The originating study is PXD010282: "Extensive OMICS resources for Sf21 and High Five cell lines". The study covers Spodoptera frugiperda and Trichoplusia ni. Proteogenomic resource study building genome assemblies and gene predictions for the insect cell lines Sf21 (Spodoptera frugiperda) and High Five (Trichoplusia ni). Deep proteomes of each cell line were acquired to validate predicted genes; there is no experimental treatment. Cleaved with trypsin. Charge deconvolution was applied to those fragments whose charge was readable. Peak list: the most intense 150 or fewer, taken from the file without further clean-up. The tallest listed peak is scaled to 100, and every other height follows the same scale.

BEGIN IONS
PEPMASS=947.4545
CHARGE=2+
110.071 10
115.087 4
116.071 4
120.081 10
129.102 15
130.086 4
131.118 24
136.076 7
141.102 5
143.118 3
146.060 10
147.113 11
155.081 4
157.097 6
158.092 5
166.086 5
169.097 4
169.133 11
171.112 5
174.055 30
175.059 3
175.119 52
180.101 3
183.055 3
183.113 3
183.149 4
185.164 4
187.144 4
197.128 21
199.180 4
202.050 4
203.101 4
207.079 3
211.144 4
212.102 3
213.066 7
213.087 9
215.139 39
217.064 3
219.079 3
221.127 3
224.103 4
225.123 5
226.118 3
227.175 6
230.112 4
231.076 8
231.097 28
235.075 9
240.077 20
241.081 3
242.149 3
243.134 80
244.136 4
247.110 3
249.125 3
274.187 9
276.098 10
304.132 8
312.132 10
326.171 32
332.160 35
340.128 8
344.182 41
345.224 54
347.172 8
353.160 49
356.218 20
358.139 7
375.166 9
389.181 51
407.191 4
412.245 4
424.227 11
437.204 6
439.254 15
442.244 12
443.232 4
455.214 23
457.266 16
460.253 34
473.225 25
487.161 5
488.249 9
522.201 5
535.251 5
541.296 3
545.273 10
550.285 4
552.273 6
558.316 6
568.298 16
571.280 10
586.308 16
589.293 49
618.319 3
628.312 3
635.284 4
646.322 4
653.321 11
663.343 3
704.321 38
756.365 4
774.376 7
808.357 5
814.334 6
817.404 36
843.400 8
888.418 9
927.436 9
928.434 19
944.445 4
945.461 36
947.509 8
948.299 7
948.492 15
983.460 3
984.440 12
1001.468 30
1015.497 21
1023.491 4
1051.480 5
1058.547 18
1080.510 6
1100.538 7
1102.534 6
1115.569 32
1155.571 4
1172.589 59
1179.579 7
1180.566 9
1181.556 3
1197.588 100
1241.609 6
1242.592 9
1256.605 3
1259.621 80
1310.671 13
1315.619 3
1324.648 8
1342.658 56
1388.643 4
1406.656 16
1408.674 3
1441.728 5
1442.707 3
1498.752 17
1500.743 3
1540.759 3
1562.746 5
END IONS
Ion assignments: y1 at 175.12 | y2 at 274.19 | y3 at 345.22 | y4 at 460.25 | y5 at 589.29 | y6 at 704.32 | y7 at 817.40 | y8 at 945.46 | y9 at 1058.55 | y10 at 1115.57 | y11 at 1172.59 | y12 at 1259.62 | y13 at 1406.66 | y15 at 1562.75 | b2 at 332.16 | b3 at 389.18 | b4 at 488.25 | b5 at 635.28 | y1-NH3 at 158.09 | y4-H2O at 442.24 | y5-H2O at 571.28 | y8-NH3 at 928.43 | y11-NH3 at 1155.57 | y12-H2O at 1241.61 | y12-NH3 at 1242.59 | y13-CH4SO at 1342.66 | y13-H2O at 1388.64 | y14-CH4SO at 1441.73 | y15-CH4SO at 1498.75 | int. GVM[Oxidation] at 304.13 | int. W[Dioxidation]GV at 375.17 | int. W[Dioxidation]GVM[Oxidation] at 522.20
Sequences that fit: {"LW[Dioxidation]GVM[Oxidation]SGGLQLDEDAVR": "90%"}
Mods: dioxidation on W2 and oxidation on M5
Formula: C80H128N22O29S
Error: +0.3 ppm
Intensity explained: 39%
Bonds covered: 15 of 16
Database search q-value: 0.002
Protein match: NAD-dependent protein deacetylase sirtuin-2-like (LOC118275571, A0A2H1VNG0)